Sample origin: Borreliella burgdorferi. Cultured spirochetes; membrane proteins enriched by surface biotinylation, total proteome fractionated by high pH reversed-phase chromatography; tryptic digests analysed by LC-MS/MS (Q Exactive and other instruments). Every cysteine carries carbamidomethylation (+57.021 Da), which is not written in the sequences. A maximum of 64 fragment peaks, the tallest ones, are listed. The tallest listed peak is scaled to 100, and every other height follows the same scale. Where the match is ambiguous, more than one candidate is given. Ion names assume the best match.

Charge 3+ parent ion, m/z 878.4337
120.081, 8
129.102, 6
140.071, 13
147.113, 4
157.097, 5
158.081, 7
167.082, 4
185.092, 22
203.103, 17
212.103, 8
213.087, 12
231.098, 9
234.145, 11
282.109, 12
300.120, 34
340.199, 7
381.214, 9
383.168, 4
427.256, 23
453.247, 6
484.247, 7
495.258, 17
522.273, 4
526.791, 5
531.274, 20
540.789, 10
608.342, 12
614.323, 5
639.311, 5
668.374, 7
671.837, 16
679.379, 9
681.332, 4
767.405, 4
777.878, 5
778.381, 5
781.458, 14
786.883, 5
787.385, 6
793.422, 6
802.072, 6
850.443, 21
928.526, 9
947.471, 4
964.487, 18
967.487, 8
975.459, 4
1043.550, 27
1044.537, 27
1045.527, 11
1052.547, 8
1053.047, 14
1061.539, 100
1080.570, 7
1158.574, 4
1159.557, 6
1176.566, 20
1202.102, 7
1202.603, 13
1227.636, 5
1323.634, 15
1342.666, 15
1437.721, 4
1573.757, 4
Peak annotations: y1+ +K 147.113, y2+ +S 234.145, y3+ +F 381.214, y4+ +N 495.258, y5+ +L 608.342, y6+ +A 679.379, y7+ +N 793.422, y8+ +G 850.443, y9+ +N 964.487, y10+ +P 1061.539, y10++ 531.274, y11+ +N(deam) 1176.566, y12+ +F 1323.634, y19++ 1052.547, y22++ +PSD 1202.102, b2+ +ET 231.098, b14++ 786.883, y1-H2O+ 129.102, y10-H2O++ 522.273, b2-H2O+ 213.087, b14-H2O++ 777.878, a2+ 203.103, internal PS-CO 157.097, internal PS-H2O 167.082, internal PS 185.092, internal PN 212.103, internal PSD-H2O 282.109, internal PSD 300.120, internal PNK 340.199, internal PNGN 383.168, internal PSDPNK 639.311, internal PNKKAE 668.374, immonium F 120.081, b14-H2O++ isotope 778.381, b14++ isotope 787.385, y19++ isotope 1053.047, y22++ isotope 1202.603
Possible sequences:
#1 ETPSDPNKKAEIFN(deam)PNGNALNFSK	98%
Mods: deamidation on N14 | Chemical formula: C115H177N31O40 | Precursor mass error: +0.9 ppm | Observed mass: 2632.279 Da | Order not shown by the fragments: E1-T2, P3-D5, P6-I12